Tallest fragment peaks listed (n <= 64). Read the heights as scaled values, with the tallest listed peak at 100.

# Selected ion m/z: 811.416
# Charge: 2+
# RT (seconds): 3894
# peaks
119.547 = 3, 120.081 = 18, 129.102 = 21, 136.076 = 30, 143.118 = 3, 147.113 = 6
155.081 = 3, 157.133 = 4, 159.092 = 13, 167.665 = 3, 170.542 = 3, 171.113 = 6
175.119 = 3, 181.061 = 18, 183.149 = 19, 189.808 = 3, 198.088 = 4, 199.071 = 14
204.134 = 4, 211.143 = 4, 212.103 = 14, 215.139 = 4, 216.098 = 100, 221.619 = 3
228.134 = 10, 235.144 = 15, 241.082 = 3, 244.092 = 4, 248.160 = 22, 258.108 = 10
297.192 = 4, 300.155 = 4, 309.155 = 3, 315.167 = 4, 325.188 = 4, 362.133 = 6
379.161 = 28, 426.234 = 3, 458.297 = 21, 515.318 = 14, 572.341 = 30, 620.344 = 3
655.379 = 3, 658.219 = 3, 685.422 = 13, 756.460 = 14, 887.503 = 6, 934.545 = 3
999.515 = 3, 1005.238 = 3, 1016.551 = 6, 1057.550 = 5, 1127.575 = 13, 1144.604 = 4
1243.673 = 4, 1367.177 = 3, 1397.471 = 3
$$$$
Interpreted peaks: y1-18 = 129.102 | immonium Y = 136.076 | int. LG-28 = 143.118 | y1 = 147.113 | int. GP = 155.081 | int. LG = 171.113 | int. PI-28 = 183.149 | b2-18 = 198.088 | b2-17 = 199.071 | int. PI = 211.143 | int. GGP = 212.103 | int. IT = 215.139 | b2 = 216.098 | int. VQ = 228.134 | y2 = 248.160 | int. QE = 258.108 | int. LGGP = 325.188 | b3-17 = 362.133 | b3 = 379.161 | y4 = 458.297 | y5 = 515.318 | y6 = 572.341 | y7 = 685.422 | y8 = 756.460 | y9 = 887.503 | y10-17 = 999.515 | y10 = 1016.551 | y11-17 = 1127.575 | y11 = 1144.604 | y12 = 1243.673
Sequence: SQYVQEMALGGPITK [very strong]
Elemental formula: C71H116N18O23S; Monoisotopic mass: 1620.8181 Da; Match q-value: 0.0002; Source protein: Fatty acid synthase subunit alpha (FAS2, P19097); Protein positions: 523-537; Termini: one end was not made by the enzyme

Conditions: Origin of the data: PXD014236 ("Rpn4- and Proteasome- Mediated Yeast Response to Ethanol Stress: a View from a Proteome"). This one is from Saccharomyces cerevisiae. Baker's yeast strains (wild type, RPN4 deletion, and reduced-proteasome PRE1 promoter mutant) were exposed briefly to ethanol. The proteomes were compared to see how the ubiquitin-proteasome system and Rpn4 shape the ethanol stress response. Recorded for this sample: medium: YPD. Enzyme used for proteolysis: trypsin. The experiment used Q Exactive HF as its mass spectrometer.